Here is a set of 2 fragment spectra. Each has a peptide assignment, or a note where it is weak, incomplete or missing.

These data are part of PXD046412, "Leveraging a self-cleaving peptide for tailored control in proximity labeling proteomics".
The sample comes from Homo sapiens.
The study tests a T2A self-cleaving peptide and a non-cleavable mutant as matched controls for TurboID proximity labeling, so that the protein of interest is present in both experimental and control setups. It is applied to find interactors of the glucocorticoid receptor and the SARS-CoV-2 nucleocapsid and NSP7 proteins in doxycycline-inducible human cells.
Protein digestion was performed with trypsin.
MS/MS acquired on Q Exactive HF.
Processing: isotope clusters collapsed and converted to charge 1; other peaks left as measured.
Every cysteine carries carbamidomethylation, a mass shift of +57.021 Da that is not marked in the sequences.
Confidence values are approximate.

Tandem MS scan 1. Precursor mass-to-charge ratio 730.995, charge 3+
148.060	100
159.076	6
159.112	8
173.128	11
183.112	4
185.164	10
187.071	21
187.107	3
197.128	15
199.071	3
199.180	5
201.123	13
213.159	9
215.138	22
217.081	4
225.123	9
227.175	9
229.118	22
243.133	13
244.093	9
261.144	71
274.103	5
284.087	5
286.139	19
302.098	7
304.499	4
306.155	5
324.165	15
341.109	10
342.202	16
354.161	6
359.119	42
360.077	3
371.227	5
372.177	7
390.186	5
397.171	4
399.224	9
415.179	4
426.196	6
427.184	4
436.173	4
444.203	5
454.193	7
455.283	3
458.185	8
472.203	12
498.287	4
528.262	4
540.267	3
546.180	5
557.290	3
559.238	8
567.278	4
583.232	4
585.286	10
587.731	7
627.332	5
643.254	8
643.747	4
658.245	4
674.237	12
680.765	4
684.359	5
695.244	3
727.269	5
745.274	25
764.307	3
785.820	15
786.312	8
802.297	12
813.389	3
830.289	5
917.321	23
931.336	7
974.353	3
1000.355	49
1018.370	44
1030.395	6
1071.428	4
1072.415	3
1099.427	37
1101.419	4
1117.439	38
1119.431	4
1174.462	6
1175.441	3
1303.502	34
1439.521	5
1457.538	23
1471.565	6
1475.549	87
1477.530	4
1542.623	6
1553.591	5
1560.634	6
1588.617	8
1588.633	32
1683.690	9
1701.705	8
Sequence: none found

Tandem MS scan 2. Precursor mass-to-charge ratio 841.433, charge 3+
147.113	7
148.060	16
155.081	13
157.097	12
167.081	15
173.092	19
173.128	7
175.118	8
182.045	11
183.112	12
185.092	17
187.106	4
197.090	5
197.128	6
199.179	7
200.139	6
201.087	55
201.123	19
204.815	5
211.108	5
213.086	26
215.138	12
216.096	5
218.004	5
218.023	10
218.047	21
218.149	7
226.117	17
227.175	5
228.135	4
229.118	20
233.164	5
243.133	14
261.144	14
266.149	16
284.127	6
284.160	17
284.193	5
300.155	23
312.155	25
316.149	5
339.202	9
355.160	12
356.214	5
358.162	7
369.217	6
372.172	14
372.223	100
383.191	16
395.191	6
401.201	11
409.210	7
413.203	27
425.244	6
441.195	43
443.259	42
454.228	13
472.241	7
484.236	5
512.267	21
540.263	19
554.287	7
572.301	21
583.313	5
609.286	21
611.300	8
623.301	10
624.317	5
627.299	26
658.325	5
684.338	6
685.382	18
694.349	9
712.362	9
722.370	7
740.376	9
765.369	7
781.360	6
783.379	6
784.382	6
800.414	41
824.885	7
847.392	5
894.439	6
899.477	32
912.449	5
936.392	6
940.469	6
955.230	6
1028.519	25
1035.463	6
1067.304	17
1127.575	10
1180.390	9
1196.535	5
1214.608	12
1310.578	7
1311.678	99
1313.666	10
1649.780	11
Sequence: unassigned